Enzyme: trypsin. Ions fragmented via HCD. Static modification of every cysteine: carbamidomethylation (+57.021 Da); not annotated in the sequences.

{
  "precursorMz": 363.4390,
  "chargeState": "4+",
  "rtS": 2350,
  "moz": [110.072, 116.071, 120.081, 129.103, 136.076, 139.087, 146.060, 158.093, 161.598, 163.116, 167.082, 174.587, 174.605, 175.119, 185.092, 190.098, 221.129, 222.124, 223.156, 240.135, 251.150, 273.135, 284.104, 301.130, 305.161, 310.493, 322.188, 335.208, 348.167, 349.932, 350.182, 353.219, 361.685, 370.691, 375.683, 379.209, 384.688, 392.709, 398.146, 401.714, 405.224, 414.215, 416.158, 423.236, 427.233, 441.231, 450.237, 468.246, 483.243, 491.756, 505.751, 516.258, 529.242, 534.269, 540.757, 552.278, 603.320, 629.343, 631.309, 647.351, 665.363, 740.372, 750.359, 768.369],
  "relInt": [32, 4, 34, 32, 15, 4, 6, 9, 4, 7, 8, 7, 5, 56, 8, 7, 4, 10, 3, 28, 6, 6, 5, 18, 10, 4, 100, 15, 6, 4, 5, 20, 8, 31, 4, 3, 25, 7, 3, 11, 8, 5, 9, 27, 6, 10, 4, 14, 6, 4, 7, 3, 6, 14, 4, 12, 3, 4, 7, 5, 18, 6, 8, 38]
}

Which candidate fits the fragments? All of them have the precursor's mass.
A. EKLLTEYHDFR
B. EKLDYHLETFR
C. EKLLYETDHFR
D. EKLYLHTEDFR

Answer: B
b and y ions matched in the spectrum: 5 for A, 11 for B, 5 for C and 5 for D.

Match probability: 0.99
Peak assignments: 110.07 imm(H); 120.08 imm(F); 136.08 imm(Y); 158.09 y1-NH3; 161.60 y2++; 175.12 y1; 223.16 internal HL-CO; 240.14 b2-H2O; 251.15 internal HL; 273.14 internal YH-CO; 301.13 internal YH; 305.16 y2-NH3; 322.19 y2; 353.22 b3-H2O; 384.69 b6-H2O++; 392.71 y6-H2O++; 401.71 y6++; 405.22 y3-H2O; 414.22 internal YHL; 416.16 internal DYH; 423.24 y3; 441.23 y10+++; 450.24 b7++; 468.25 b4-H2O; 483.24 y7++; 505.75 b8-H2O++; 529.24 internal LDYH; 534.27 y4-H2O; 540.76 y8++; 552.28 y4; 631.31 b5-H2O; 647.35 y5-H2O; 665.36 y5; 768.37 b6-H2O